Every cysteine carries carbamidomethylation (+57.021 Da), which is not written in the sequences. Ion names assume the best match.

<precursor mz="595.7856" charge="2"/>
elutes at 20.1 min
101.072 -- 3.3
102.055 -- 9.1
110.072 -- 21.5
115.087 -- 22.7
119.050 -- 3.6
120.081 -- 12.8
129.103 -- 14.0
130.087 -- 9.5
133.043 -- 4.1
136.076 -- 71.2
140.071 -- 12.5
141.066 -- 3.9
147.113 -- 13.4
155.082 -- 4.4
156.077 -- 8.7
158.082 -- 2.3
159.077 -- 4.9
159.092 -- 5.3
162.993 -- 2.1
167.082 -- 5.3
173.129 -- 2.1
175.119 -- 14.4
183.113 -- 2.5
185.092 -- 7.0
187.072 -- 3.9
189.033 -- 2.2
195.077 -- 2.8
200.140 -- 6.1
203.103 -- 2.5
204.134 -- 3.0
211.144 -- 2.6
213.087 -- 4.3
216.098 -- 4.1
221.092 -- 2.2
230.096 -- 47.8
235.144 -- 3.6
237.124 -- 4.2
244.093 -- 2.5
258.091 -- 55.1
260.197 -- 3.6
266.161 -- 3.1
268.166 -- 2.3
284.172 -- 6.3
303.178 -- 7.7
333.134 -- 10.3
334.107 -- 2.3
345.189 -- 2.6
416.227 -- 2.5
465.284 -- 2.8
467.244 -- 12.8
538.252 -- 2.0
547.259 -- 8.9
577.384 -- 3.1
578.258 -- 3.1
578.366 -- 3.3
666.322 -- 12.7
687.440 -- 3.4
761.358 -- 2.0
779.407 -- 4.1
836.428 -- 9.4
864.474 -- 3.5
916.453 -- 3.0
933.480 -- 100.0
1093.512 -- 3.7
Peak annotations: 175.119: y1 +R, 303.178: y2 +Q, 666.322: y5 +AYE, 779.407: y6 +L, 836.428: y7 +G, 933.480: y8 +P, 467.244: y8++, 1093.512: y9 +C, 547.259: y9++, 258.091: b2 +PC, 578.258: y4-NH3, 916.453: y8-NH3, 538.252: y9-H2O++, 230.096: a2, 155.082: internal-PG, 268.166: internal-PGL, 101.072: Imm-Q, 102.055: Imm-E, 133.043: Imm-C(cam), 136.076: Imm-Y
Hits:
  PCPGLAYEQR [0.99]
Elemental formula: C51H79N15O16S
Theoretical neutral mass: 1189.5550 Da
Precursor mass error: +1.4 ppm
Matched intensity: 61%
Bonds covered: 7 of 9
Source protein: Properdin (CFP, P27918)
Protein's organism: Homo sapiens
Precursor neutral mass: 1189.557 Da
Order not shown by the fragments: A6-E8

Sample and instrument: Material from Homo sapiens was analysed. Sample conditions: material: blood plasma. Protein digestion was performed with trypsin. The fragments were produced by HCD.